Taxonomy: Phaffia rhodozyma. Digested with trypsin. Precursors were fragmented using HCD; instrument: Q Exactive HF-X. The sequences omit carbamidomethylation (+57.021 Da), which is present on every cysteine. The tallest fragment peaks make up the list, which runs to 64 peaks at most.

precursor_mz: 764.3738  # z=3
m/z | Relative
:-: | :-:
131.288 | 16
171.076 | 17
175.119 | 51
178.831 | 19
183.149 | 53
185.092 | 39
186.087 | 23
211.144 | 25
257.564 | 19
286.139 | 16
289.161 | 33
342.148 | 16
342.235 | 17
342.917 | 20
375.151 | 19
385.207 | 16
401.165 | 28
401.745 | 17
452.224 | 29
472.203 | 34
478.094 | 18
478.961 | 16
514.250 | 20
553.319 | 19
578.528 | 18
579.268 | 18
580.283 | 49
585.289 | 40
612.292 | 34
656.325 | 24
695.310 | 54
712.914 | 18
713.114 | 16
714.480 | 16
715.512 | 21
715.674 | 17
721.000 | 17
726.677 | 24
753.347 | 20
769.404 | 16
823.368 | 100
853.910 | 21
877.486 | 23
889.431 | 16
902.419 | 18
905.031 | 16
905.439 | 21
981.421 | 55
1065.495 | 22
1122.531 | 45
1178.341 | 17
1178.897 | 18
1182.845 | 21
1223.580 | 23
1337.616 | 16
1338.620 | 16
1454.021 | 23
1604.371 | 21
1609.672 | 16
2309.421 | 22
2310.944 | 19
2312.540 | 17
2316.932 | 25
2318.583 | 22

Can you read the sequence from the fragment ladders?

The uncharged mass of the precursor at m/z 764.3738 (3+) is 2290.100 Da.

Here is the y series, read from the C-terminus and starting from water plus a proton (19.018):
y1 175.119: +156.101 = R
y2 289.161: +114.042 = N
y3 452.224: +163.063 = Y
y4 580.283: +128.059 = Q
y5 695.310: +115.027 = D
y6 823.368: +128.058 = Q
y? 1065.495: +242.127 = a gap, perhaps E + L/I, or K + N
y? 1122.531: +57.036 = G
y? 1223.580: +101.049 = T
y? 1337.616: +114.036 = N
Interval from the last y ion to the full peptide (MH+): 953.49 = an open gap

Starting from a proton (1.007), the b series reads from the N-terminus:
b2 211.144: +210.137 = a gap, perhaps L/I + P
b4 385.207: +174.063 = maybe S + S
b5 514.250: +129.043 = E
b6 585.289: +71.039 = A
b8 769.404: +184.115 = a gap, perhaps A + L/I

Joining the ladders at b 769.404 and y 1337.616: 185.09 = a gap, perhaps A + N, or G + Q

Partial sequence: [210.137 Da][174.063 Da]EA[184.115 Da][185.09 Da]NTG[242.127 Da]QDQYNR.

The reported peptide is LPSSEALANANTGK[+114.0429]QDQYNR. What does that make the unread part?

210.137 = LP (calculated 210.137)
174.063 = SS (calculated 174.064)
184.115 = LA (calculated 184.121)
185.09 = NA (calculated 185.080)
242.127 = K[+114.0429] (calculated 242.138)
Peptide mass: 2290.094 Da (calculated).

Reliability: 0.99
Assigned peaks:
- 175.12: y_1+
- 183.15: a_2+
- 185.09: internal-PS
- 186.09: internal-AN
- 211.14: b_2+
- 289.16: y_2+
- 375.15: internal-SSEA
- 385.21: b_4+
- 401.17: internal-PSSE
- 452.22: y_3+
- 472.20: internal-PSSEA
- 514.25: b_5+
- 580.28: y_4+
- 585.29: b_6+
- 612.29: y_9++
- 695.31: y_5+
- 726.68: y_19+++
- 753.35: y_12-NH3++
- 769.40: b_8+
- 823.37: y_6+
- 853.91: y_14++
- 889.43: y_15++
- 1065.50: y_7+
- 1122.53: y_8+
- 1223.58: y_9+
- 1337.62: y_10+
- 1338.62: y_10+ isotope